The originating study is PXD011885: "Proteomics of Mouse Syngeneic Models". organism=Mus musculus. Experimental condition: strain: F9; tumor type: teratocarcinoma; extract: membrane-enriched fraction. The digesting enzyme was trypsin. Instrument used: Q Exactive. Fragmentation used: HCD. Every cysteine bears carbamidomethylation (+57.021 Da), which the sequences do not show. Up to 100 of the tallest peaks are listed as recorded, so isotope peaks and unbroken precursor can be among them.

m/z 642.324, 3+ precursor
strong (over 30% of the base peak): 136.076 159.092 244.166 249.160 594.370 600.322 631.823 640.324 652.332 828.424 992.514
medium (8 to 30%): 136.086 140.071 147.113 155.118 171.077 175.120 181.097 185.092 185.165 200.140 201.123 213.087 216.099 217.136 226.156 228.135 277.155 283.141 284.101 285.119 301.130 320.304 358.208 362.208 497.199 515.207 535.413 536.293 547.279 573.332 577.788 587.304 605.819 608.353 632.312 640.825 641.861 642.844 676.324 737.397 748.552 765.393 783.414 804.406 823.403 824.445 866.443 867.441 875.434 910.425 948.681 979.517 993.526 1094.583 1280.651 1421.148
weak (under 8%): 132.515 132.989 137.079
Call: ETTNSIWNIEEHINPK [0.99]
Molecular formula: C84H129N23O29
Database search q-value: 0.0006
From protein: Protein O-mannosyl-transferase 2 (Pomt2, Q8BGQ4)
Residues: 580-595
Protein's organism: Mus musculus
Observed mass: 1923.950 Da
Marked peaks: 147.113 y1; 159.092 immonium W; 213.087 b2-H2O; 226.156 y2-H2O; 244.166 y2; 358.208 y3; 515.207 b5-H2O; 547.279 y9^2; 608.353 y5; 631.823 y10-NH3^2; 640.324 y10^2; 640.825 y10^2 M+1; 737.397 y6; 866.443 y7; 979.517 y8